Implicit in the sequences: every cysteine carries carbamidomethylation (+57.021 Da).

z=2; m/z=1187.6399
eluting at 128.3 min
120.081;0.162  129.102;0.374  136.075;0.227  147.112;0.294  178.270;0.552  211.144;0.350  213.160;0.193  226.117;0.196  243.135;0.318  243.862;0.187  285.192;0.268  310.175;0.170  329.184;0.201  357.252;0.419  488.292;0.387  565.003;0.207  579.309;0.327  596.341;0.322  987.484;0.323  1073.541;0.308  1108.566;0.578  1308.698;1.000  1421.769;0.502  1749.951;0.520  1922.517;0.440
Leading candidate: DNKPGITNLISIYAGLTDMPIK (confidence 90%)
Mods: none; Chemical formula: C106H176N26O33S; Precursor mass error: +1.6 ppm; Intensity explained: 59%; Backbone bonds with an ion: 7 of 21; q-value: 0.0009; Source protein: Tryptophan--tRNA ligase (trpS, P67592); Neutral mass: 2373.265 Da; Order taken from the database: D1-I6, T7-L9, S11-I12, Y13-D18, P20-I21
Labelled peaks:
* 147.112 = y1
* 357.252 = y3
* 488.292 = y4
* 1108.566 = y10
* 1308.698 = y12
* 1421.769 = y13
* 1749.951 = y16
* 129.102 = y1-H2O
* 211.144 = int(PI)
* 329.184 = int(ITN)
* 596.341 = int(PGITNL)
* 136.075 = immonium Y

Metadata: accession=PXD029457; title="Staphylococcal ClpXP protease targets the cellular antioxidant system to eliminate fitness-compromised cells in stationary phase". Species: Staphylococcus aureus. The protein sample was treated with trypsin for digestion. Acquired on Orbitrap Fusion Lumos.